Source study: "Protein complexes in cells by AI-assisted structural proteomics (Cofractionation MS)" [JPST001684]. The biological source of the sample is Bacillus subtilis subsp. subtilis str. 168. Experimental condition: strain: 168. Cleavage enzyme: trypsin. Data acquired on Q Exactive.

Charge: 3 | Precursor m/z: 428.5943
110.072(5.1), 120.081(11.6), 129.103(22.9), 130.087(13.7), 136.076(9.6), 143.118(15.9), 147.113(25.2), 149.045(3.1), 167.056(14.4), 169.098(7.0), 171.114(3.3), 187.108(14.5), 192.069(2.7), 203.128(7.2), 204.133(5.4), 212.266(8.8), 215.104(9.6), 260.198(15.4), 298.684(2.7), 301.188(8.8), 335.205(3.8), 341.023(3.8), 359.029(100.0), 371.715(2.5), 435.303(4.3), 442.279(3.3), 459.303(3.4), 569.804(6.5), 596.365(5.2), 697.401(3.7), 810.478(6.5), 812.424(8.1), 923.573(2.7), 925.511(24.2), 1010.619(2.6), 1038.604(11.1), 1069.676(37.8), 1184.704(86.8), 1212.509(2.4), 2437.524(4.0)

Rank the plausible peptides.
VDAERNLLLIK
ID confidence: 99%
Alternative assignments: none in contention

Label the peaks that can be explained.
y1 147.113
y2 260.198
y7++ 435.303
y9 1069.676
y10 1184.704
b2 215.104
y1-H2O 129.103
y1-NH3 130.087
a2 187.108

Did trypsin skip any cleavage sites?
1 left uncut: after R5.

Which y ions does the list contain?
y1, y2, y7, y9 and y10.